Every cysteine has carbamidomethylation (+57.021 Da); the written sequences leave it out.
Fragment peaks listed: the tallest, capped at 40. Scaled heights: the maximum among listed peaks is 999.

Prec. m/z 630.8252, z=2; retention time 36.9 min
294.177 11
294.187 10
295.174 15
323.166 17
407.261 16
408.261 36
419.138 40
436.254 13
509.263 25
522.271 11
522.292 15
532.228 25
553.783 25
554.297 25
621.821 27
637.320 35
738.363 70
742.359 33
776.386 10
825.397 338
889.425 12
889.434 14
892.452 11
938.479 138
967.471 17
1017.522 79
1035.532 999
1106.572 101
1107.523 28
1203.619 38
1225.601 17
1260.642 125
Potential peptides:
#1 GPAPISTDDIFK, firm
Modifications: none
Monoisotopic mass: 1259.6398 Da
Precursor mass error: -3.1 ppm
Intensity explained: 92%
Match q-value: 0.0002
Precursor neutral mass: 1259.636 Da
Cleavage: one end was not made by the enzyme
Order not shown by the fragments: F11-K12
Ion assignments:
- 294.18: y2
- 407.26: y3
- 522.29: y4
- 637.32: y5
- 738.36: y6
- 825.40: y7
- 938.48: y8
- 1035.53: y9
- 1106.57: y10
- 553.78: y10++
- 1203.62: y11
- 323.17: b4
- 436.25: b5
- 967.47: b10
- 1017.52: y9-H2O
- 509.26: y9-H2O++
- 295.17: a4
- 408.26: a5
- 621.82: precursor-H2O++
- 1260.64: precursor
- 419.14: int(STDD)

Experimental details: Sample origin: Caulobacter vibrioides NA1000. Experimental condition: strain: NA1000; medium: PYE. Digestion protease: trypsin. These spectra were measured on timsTOF Pro.